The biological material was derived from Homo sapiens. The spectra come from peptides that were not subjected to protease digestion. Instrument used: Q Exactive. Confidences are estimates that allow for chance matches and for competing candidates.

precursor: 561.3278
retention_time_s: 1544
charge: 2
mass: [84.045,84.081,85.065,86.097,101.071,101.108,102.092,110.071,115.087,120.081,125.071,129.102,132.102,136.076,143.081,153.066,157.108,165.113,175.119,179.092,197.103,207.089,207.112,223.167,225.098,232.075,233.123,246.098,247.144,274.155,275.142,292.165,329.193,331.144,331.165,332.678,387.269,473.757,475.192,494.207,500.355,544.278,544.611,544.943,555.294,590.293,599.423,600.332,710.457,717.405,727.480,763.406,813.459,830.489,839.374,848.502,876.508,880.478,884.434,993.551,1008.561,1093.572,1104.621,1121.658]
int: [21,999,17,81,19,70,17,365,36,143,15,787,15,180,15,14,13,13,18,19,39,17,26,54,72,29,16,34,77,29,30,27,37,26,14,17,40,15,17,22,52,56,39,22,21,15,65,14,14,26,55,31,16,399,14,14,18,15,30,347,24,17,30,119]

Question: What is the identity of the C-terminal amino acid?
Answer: Leucine or isoleucine (L/I).

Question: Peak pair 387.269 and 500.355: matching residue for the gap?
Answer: That is a gap of 113.086, so it matches leucine or isoleucine (L/I) (residue mass 113.084).

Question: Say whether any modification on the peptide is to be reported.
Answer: The answer is no.

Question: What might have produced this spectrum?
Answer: KYCQVIRVI, very strong

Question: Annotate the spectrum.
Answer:
* 132.102 = y1
* 387.269 = y3
* 500.355 = y4
* 599.423 = y5
* 727.480 = y6
* 830.489 = y7
* 993.551 = y8
* 292.165 = b2
* 710.457 = y6-NH3
* 813.459 = y7-NH3
* 274.155 = b2-H2O
* 101.108 = a1
* 331.144 = internal CQV
* 494.207 = internal YCQV
* 84.045 = immonium Q-NH3
* 84.081 = immonium K-NH3
* 86.097 = immonium L/I
* 101.071 = immonium Q
* 136.076 = immonium Y